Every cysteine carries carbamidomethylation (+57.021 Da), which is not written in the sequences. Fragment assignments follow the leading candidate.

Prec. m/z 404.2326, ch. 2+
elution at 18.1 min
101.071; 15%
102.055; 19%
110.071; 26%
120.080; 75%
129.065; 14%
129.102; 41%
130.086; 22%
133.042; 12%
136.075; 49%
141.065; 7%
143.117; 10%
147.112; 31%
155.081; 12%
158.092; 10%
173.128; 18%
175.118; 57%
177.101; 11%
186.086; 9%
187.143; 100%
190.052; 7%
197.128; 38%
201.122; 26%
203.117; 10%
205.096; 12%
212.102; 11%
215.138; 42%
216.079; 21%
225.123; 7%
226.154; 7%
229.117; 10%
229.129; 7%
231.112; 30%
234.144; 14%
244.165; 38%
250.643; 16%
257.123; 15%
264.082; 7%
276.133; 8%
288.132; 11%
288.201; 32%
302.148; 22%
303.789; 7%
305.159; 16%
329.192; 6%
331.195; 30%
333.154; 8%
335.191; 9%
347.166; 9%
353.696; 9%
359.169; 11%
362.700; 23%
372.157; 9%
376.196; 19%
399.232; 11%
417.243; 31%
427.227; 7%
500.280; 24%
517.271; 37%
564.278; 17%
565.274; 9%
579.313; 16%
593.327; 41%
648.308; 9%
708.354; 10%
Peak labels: 147.112 y1 +K, 244.165 y2 +P, 331.195 y3 +S, 593.327 y5 +YV, 215.138 b2 +TI, 129.102 y1-18, 130.086 y1-17, 226.154 y2-18, 197.128 b2-18, 187.143 a2, 136.075 imm. Y
Proposed sequence: TIYVSPK
Probability: 90%
PTMs: none | Formula: C38H62N8O11 | Calculated monoisotopic mass: 806.4538 Da | Error: -3.9 ppm | Source protein: Uncharacterized protein LOC116298950 isoform X1 (LOC116298950, A0A6P8I809) | Measured neutral mass: 806.451 Da

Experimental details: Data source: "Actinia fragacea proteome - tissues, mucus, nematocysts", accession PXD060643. The sample was prepared from Actinia fragacea. The protease used was trypsin. Instrument: Q Exactive HF, HCD.